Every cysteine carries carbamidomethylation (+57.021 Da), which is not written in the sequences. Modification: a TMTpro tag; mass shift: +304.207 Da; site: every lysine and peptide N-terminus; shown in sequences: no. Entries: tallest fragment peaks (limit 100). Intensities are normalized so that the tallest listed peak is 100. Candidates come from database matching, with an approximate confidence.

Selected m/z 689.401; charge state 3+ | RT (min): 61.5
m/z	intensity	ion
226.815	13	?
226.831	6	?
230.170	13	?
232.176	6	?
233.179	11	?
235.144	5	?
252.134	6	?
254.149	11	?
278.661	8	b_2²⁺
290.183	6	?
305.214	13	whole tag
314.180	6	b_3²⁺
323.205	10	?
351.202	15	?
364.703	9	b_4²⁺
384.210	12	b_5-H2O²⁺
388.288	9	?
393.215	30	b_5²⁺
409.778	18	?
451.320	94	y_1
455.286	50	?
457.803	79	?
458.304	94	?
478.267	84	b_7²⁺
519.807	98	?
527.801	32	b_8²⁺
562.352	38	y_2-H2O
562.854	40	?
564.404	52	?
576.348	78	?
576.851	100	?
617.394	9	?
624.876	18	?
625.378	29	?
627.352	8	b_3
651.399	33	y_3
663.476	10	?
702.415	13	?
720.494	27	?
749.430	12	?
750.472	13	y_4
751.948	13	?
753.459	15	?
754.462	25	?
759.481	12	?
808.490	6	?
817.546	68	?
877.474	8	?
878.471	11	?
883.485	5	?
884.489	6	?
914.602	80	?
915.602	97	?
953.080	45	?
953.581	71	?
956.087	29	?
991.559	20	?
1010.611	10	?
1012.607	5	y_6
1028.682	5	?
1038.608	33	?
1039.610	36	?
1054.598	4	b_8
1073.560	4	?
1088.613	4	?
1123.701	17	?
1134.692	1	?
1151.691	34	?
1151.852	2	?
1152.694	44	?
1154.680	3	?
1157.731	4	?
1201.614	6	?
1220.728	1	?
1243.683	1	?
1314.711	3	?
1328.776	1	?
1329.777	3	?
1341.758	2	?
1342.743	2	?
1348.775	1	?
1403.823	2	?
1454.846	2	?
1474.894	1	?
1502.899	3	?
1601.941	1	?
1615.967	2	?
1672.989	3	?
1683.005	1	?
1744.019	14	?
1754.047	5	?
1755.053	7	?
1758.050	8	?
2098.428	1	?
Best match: NHATGLGVVYVAEK 99%
Calculated monoisotopic mass: 2065.1817 Da | Share of listed intensity explained: 19% | Source protein: Glutamate dehydrogenase (Bd0717, Q6MPX2) | Protein positions: 194-207 | Species: Bdellovibrio bacteriovorus | Observed mass: 2065.181 Da | Residues the ladder does not order: N1-H2, L6-G7, V9-Y10, A12-E13
Probably co-isolated: KGDELPPGVIK/3 at m/z 689.10, with 564.404 (y_2), 663.476 (y_3), 720.494 (y_4), 817.546 (y_5), 914.602 (y_6), 1038.608 (b_4), 1151.691 (b_5), 1328.776 (y_10)

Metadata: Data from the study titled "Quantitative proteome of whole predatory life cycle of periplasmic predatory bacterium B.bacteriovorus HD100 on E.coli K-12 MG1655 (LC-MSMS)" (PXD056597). Sample: Bdellovibrio bacteriovorus HD100. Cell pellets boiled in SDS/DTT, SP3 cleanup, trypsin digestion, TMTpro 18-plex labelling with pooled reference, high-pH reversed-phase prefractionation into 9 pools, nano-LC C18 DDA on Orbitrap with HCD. The protease used was trypsin. Run on Orbitrap Fusion Lumos.